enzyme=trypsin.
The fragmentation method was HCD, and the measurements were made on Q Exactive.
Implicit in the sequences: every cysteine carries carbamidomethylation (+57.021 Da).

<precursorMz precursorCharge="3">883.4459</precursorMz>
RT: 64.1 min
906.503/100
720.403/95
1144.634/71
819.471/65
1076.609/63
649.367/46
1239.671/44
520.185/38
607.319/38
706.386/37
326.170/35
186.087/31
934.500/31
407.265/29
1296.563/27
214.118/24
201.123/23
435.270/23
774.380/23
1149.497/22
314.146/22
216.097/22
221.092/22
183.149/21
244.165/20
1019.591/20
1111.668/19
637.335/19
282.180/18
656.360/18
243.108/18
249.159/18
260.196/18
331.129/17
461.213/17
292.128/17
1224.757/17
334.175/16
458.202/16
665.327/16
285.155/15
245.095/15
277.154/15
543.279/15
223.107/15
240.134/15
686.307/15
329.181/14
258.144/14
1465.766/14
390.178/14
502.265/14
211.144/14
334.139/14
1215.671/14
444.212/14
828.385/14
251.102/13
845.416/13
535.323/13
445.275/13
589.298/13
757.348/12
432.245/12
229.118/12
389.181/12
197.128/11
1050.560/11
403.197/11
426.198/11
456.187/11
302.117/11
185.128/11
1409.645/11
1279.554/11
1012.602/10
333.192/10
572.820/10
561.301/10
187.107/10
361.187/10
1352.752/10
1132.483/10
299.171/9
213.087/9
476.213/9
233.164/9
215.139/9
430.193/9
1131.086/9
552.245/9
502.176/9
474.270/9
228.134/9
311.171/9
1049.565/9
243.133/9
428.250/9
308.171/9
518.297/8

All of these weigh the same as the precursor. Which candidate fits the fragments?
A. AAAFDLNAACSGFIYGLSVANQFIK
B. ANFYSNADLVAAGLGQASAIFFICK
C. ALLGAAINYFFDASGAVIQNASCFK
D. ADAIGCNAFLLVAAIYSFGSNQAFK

The answer is AAAFDLNAACSGFIYGLSVANQFIK, option A. Series b and y, matched ions: 20 for A, 2 for B, 1 for C and 1 for D.

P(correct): 99%
Marked peaks: 214.12 (b3) | 240.13 (GLS-H2O internal) | 258.14 (GLS internal) | 260.20 (y2) | 285.16 (VAN internal) | 292.13 (SGF internal) | 299.17 (LNA internal) | 314.15 (ANQ internal) | 333.19 (a4) | 334.14 (AFD internal) | 334.18 (IYG internal) | 361.19 (b4) | 390.18 (NQF internal) | 407.27 (y3) | 458.20 (b5-H2O) | 461.21 (ANQF internal) | 476.21 (b5) | 518.30 (y4-NH3) | 535.32 (y4) | 561.30 (a6) | 589.30 (b6) | 649.37 (y5) | 686.31 (b7-NH3) | 720.40 (y6) | 757.35 (b8-NH3) | 774.38 (b8) | 819.47 (y7) | 828.39 (b9-NH3) | 845.42 (b9) | 906.50 (y8) | 1019.59 (y9) | 1076.61 (y10) | 1149.50 (b12) | 1239.67 (y11) | 1296.56 (b13) | 1352.75 (y12) | 1409.65 (b14)